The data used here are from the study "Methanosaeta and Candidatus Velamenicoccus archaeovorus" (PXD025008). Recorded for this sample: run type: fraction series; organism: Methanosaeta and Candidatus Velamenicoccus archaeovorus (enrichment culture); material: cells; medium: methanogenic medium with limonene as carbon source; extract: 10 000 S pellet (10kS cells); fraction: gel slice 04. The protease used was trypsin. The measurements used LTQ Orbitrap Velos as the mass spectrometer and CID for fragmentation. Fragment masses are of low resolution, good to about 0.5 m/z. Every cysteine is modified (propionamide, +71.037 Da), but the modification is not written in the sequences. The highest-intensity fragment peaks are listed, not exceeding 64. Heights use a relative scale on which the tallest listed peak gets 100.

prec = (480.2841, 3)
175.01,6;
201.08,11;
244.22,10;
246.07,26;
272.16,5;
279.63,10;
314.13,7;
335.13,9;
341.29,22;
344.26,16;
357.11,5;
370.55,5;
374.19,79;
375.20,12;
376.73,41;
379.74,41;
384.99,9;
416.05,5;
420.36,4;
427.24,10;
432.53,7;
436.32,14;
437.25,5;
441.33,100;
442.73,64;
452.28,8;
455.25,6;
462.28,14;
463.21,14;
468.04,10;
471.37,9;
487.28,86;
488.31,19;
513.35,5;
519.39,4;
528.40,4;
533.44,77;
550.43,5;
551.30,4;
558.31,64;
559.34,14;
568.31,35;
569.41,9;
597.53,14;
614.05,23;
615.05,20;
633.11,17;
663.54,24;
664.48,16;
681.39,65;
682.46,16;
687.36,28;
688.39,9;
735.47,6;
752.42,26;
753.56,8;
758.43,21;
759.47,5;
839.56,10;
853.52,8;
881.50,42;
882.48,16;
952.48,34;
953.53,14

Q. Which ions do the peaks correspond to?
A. y(1) = 175.01 | y(2) = 246.07 | y(3) = 374.19 | y(4) = 487.28 | y(4)^2 = 244.22 | y(5) = 558.31 | y(5)^2 = 279.63 | y(6) = 687.36 | y(6)^2 = 344.26 | y(7) = 758.43 | y(7)^2 = 379.74 | y(8)^2 = 436.32 | y(11)^2 = 614.05 | y(12)^2 = 663.54 | b(4) = 455.25 | b(5) = 568.31 | b(6) = 681.39 | b(6)^2 = 341.29 | b(7) = 752.42 | b(7)^2 = 376.73 | b(8) = 881.50 | b(8)^2 = 441.33 | b(9) = 952.48 | b(10)^2 = 533.44 | b(11)^2 = 597.53 | b(12)^2 = 633.11 | y(3)-17 = 357.11 | y(6)-18^2 = 335.13 | b(7)-17 = 735.47 | a(4) or y(8)-18^2 = 427.24 | y(3) M+1 = 375.20 | y(4) M+1 = 488.31 | y(5) M+1 = 559.34 | b(5) M+1 = 569.41 | b(6) M+1 = 682.46 | y(6) M+1 = 688.39 | b(7) M+1 = 753.56 | y(7) M+1 = 759.47 | b(8) M+1 = 882.48 | b(9) M+1 = 953.53

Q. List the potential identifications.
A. LVNQLLAEAIQAR [almost certain]

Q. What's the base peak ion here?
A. Peak at m/z 441.33, assigned b(8)^2: the first 8 residues (LVNQLLAE), charge 2+.

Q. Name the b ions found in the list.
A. b4, b5, b6, b7, b8, b9, b10, b11 and b12.